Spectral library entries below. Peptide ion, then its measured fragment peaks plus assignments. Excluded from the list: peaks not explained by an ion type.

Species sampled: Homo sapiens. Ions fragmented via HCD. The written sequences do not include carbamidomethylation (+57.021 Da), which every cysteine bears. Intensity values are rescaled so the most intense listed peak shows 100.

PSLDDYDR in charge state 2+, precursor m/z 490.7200
BEGIN PEAKS
883.38[100] = y7
796.34[48] = y6
683.27[33] = y5
175.12[32] = y1
157.10[26] = a2
185.09[24] = b2
453.21[23] = y3
568.24[23] = y4
136.08[16] = Y immonium
167.08[13] = b2-H2O
173.13[7] = internal SL-CO
201.12[5] = internal SL
865.37[4] = y7-H2O
528.23[4] = b5
183.11[2] = internal SL-H2O
END PEAKS
Reliability: 99%

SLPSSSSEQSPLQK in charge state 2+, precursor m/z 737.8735
BEGIN PEAKS
637.81[100] = y12++
173.13[17] = a2
1090.54[15] = y10
1274.63[15] = y12
1177.56[14] = y11
485.31[14] = y4
185.09[9] = internal PS
572.34[9] = y5
629.31[9] = y12-NH3++
1003.51[9] = y9
916.47[8] = y8
628.81[8] = y12-H2O++
829.44[6] = y7
157.10[5] = internal PS-CO
254.11[5] = internal PSS-H2O
700.40[5] = y6
147.11[4] = y1
201.12[4] = b2
275.17[4] = y2
272.12[2] = internal PSS
258.15[2] = y2-NH3
339.20[2] = internal PLQ
257.16[1] = y2-H2O
129.10[1] = y1-H2O
359.16[1] = internal PSSS
298.18[1] = b3
END PEAKS
Reliability: 99%

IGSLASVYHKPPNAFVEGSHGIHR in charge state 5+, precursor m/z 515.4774
BEGIN PEAKS
759.39[100] = y14++
240.14[83] = b3-H2O
173.13[69] = internal SL-CO
482.29[67] = y4
201.13[61] = internal SL
110.07[59] = H immonium
175.12[56] = y1
892.45[56] = y8
301.13[50] = internal YH
120.08[47] = F immonium
171.11[45] = b2
763.41[45] = y7
258.15[43] = b3
711.37[34] = y19+++
266.17[31] = internal HK
991.52[30] = y9
143.12[27] = a2
136.08[25] = Y immonium
619.35[24] = y5
710.87[22] = y13++
312.18[21] = y2
735.05[21] = y20+++
823.44[20] = y15++
429.23[17] = internal YHK
310.18[14] = y5++
496.26[14] = y9++
329.19[14] = internal GSLA
1138.60[11] = y10
END PEAKS
Reliability: 99%

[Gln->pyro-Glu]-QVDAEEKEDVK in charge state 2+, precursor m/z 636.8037
BEGIN PEAKS
246.18[100] = y2
129.10[99] = y1-H2O
147.11[91] = y1
130.09[45] = y1-NH3
326.13[43] = b3
1027.42[41] = b9
183.11[34] = a2
397.17[26] = b4
747.39[23] = y6
211.11[20] = b2
101.07[19] = Q immonium
102.06[17] = E immonium
369.18[17] = a4
240.13[15] = internal EK-H2O
876.43[14] = y7
474.24[12] = y8++
187.07[12] = internal DA
490.25[12] = y4
618.35[11] = y5
316.11[11] = internal DAE
201.09[11] = internal AE
502.21[10] = internal EKED
159.08[10] = internal DA-CO
373.17[10] = internal KED
526.21[9] = b5
361.21[9] = y3
228.17[8] = y2-H2O
472.24[8] = y4-H2O
258.14[7] = internal EK
183.08[7] = internal AE-H2O
173.09[7] = internal AE-CO
912.39[7] = b8
259.09[6] = internal EE
429.71[6] = y7-H2O++
894.38[6] = b8-H2O
947.46[6] = y8
END PEAKS
Reliability: 99%

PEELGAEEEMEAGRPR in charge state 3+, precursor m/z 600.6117
BEGIN PEAKS
787.37[100] = y14++
666.30[90] = y12++
851.89[75] = y15++
722.84[73] = y13++
199.11[50] = a2
227.10[48] = b2
356.14[40] = b3
778.36[22] = y14-H2O++
637.79[15] = y11++
537.75[14] = y9++
272.17[13] = y2
842.89[12] = y15-H2O++
843.38[10] = y15-NH3++
408.71[9] = y7++
556.33[9] = y5
602.27[9] = y10++
473.23[9] = y8++
594.61[8] = p-H2O+++
539.31[8] = y5-NH3
175.12[7] = y1
469.23[7] = b4
816.42[7] = y7
171.11[6] = internal LG
668.35[6] = y6-NH3
259.09[6] = internal EE
468.27[6] = y4-NH3
799.39[5] = y7-NH3
143.12[5] = internal LG-CO
657.29[4] = y12-H2O++
328.15[4] = a3
928.44[4] = y8-NH3
255.15[2] = y2-NH3
129.07[2] = internal GA
1057.47[2] = y9-NH3
278.67[2] = y5++
685.38[2] = y6
714.34[2] = y13-NH3++
1074.51[2] = y9
END PEAKS
Reliability: 99%